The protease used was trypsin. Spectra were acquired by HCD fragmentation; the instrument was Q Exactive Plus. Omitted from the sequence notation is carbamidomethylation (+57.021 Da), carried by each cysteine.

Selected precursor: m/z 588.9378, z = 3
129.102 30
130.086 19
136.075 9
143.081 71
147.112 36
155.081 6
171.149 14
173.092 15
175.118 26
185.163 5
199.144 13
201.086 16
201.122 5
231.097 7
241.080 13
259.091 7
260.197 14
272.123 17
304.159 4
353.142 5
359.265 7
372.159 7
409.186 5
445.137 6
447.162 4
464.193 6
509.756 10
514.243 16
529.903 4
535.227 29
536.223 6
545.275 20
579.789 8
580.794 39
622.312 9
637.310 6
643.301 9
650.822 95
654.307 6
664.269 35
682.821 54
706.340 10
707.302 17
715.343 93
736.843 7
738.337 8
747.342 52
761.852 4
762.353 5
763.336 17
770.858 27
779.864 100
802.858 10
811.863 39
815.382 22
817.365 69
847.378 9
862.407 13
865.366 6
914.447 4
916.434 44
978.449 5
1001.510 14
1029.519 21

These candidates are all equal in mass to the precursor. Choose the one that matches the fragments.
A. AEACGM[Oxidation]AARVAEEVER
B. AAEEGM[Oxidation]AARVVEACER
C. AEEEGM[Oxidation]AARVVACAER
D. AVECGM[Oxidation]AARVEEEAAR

Option: B; peptide: AAEEGM[Oxidation]AARVVEACER. b and y ion matches: 6 for A, 17 for B, 5 for C and 2 for D.

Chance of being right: 99%
Peak annotations: 143.08 is b(2), 175.12 is y(1), 272.12 is b(3), 304.16 is y(2), 447.16 is y(3)-NH3, 464.19 is y(3), 509.76 is y(8)++, 535.23 is y(4), 545.28 is y(9)++, 580.79 is y(10)++, 622.31 is y(11)-CH4SO++, 650.82 is y(12)-CH4SO++, 654.31 is y(11)++, 664.27 is y(5), 682.82 is y(12)++, 715.34 is y(13)-CH4SO++, 738.34 is y(13)-H2O++, 747.34 is y(13)++, 763.34 is y(6), 779.86 is y(14)-CH4SO++, 802.86 is y(14)-H2O++, 811.86 is y(14)++, 815.38 is y(15)-CH4SO++, 847.38 is y(15)++, 862.41 is y(7)